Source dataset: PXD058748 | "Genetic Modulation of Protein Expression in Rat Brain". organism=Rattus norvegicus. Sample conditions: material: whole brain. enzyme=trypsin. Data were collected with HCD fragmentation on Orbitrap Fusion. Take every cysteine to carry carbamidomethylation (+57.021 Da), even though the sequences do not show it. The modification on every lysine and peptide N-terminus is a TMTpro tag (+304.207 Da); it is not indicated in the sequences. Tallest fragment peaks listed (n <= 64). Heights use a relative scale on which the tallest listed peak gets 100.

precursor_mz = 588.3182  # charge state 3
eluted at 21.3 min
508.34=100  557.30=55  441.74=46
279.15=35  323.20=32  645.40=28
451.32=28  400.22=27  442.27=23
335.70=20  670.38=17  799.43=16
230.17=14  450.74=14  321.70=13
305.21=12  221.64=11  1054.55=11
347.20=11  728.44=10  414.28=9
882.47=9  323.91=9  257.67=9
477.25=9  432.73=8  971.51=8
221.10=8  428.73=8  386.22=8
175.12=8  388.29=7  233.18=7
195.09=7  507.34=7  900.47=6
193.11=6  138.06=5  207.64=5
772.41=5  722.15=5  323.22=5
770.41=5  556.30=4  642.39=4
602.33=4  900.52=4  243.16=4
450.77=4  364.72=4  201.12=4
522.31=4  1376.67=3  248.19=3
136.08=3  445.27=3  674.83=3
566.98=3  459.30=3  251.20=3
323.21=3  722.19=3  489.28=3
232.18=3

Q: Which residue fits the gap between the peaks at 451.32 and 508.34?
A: The distance between the peaks is 57.02, which fits the residue mass of glycine (G), 57.02.

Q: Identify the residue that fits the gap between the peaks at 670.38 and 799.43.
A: For a gap of 129.05, the match is glutamate (E), with residue mass 129.04.

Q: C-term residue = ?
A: Lysine (K).

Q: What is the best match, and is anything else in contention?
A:
* HDLETAM(ox)HGK (0.99)

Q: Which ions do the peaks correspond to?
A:
- 195.09: int HG
- 221.64: b1++
- 279.15: b2++
- 305.21: intact tag
- 323.20: y3++
- 335.70: b3++
- 400.22: b4++
- 414.28: a1
- 441.74: b5-H2O++
- 442.27: b1
- 450.74: b5++
- 451.32: y1
- 477.25: b6-H2O++
- 508.34: y2
- 557.30: b2
- 566.98: parent-CH4SO+++
- 642.39: a3
- 645.40: y3
- 670.38: b3
- 728.44: y4-CH4SO
- 799.43: b4
- 882.47: b5-H2O
- 900.47: b5
- 900.52: y6-CH4SO
- 971.51: b6
- 1054.55: b7-CH4SO

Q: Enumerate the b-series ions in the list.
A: b1, b2, b3, b4, b5 and b6.

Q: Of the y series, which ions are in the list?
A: y1, y2 and y3.